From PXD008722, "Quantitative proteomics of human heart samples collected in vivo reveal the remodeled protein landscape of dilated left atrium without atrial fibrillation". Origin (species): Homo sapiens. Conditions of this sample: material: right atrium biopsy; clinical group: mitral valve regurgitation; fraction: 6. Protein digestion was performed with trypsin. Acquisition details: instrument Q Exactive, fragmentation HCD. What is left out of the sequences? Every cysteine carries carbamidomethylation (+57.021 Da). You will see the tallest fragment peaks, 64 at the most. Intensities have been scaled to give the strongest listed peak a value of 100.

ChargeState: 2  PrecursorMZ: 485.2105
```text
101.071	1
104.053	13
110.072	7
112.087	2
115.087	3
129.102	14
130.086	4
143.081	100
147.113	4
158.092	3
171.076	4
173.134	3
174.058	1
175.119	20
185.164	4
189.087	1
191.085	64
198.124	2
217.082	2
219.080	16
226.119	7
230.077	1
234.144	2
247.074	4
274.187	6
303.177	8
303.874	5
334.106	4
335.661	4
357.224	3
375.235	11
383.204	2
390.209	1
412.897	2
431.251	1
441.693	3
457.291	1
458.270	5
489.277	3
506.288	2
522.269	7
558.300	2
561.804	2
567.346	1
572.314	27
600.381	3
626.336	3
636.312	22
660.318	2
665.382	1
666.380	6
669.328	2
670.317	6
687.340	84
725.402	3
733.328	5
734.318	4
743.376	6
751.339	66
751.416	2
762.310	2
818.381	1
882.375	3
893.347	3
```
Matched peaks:
175.119	y1
274.187	y2
375.235	y3
522.269	y4
636.312	y5
751.339	y6
882.375	y7
441.693	y7^2
219.080	b2
334.106	b3
158.092	y1-17
357.224	y3-18
458.270	y4-64
572.314	y5-64
687.340	y6-64
733.328	y6-18
734.318	y6-17
818.381	y7-64
191.085	a2
230.077	DN internal
247.074	MD internal
104.053	immonium M
112.087	immonium R-17
Proposed peptide: SMDNM[Oxidation]TVR 99%
Mods: oxidation on M5
Theoretical neutral mass: 968.4056 Da
Error: +0.9 ppm
Backbone bonds with an ion: 7 of 7
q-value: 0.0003
From protein: Adrenodoxin, mitochondrial (FDX1, P10109)
Measured neutral mass: 968.406 Da